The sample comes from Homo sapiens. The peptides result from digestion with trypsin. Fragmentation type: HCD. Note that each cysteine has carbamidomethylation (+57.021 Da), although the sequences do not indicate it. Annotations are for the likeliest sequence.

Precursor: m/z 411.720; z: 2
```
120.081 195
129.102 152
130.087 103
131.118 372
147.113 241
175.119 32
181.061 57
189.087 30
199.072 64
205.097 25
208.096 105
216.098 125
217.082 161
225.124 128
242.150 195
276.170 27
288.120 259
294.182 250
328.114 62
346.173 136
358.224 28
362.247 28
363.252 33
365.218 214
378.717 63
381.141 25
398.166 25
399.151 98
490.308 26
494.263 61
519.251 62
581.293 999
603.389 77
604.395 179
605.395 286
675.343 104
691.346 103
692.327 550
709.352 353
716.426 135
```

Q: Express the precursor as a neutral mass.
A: 821.425 Da, calculated as (m/z − 1.00728) × 2.

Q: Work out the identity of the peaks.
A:
ion	m/z
y5	581.293
y6-NH3	692.327
y6	709.352
int. SEA	288.120
y2	294.182
y1	147.113
y3	365.218
immonium F	120.081
b2	242.150
int. SE	217.082
y1-H2O	129.102
y6-H2O++	346.173
b2-NH3	225.124
int. QS	216.098
y6-H2O	691.346
y1-NH3	130.087
int. SE-H2O	199.072
y4	494.263
int. SE-CO	189.087
y2-H2O	276.170

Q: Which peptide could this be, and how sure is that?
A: LQSEAFK - 0.99

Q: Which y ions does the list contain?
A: y1, y2, y3, y4, y5 and y6.

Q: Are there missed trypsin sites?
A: Missed cleavages: none.

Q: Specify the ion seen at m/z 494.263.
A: m/z 494.263 corresponds to y4, i.e. the last 4 residues (EAFK), charge 1+.

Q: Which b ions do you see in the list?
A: b2.